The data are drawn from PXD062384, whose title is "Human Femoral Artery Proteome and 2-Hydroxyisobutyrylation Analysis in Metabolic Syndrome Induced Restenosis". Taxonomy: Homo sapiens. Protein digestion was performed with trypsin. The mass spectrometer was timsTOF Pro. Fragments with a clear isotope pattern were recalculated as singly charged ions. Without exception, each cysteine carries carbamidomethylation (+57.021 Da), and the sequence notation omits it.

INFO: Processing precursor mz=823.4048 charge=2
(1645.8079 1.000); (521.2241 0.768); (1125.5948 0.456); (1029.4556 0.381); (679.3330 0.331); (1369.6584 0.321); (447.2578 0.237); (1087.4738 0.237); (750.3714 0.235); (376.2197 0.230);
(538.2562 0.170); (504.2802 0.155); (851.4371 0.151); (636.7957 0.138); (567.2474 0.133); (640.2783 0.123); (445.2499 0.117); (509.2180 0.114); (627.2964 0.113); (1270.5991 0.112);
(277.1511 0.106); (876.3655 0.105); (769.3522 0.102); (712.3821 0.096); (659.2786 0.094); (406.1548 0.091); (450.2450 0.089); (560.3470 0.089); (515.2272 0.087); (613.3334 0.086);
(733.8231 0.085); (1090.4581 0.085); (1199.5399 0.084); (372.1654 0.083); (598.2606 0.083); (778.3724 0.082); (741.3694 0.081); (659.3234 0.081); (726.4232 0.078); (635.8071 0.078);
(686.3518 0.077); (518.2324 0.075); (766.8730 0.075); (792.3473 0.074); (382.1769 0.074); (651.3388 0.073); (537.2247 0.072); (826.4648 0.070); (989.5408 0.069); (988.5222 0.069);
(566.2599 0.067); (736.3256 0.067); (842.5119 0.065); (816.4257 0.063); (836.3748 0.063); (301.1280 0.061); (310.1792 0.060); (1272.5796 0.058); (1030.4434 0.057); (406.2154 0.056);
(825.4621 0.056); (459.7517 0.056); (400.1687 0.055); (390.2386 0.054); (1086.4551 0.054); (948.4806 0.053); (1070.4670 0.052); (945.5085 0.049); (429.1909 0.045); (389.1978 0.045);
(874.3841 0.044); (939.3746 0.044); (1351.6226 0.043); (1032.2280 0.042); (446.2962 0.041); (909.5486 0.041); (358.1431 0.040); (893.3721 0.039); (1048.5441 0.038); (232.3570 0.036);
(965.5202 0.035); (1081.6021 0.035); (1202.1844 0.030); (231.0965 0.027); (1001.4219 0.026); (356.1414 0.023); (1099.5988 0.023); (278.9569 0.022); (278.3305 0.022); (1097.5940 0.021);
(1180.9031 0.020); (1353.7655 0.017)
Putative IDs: {"YLVALGHAYHPEEF": "very strong"}
Formula: C79H108N18O21
Monoisotopic mass: 1644.7936 Da
Precursor error: +0.9 ppm
Explained intensity: 46%
Bond coverage: 8 of 13
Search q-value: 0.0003
Protein's organism: Homo sapiens
Stretches of unproven order: Y1-L2, H7-A8, P11-F14
Identified fragments: 1645.8079 [parent]; 521.2241 [y4]; 1125.5948 [b10]; 1029.4556 [y8]; 1369.6584 [y12]; 447.2578 [b4]; 376.2197 [b3]; 640.2783 [y5-H2O]; 1270.5991 [y11]; 277.1511 [b2]; 406.1548 [y3-H2O]; 560.3470 [b5]; 515.2272 [y8(2+)]; 1199.5399 [y10]; 372.1654 [internal HAY]; 635.8071 [y11(2+)]; 988.5222 [b9]; 825.4621 [b8]; 1086.4551 [y9]; 429.1909 [internal GHAY]; 874.3841 [y7-H2O]; 1351.6226 [y12-H2O]; 1097.5940 [a10]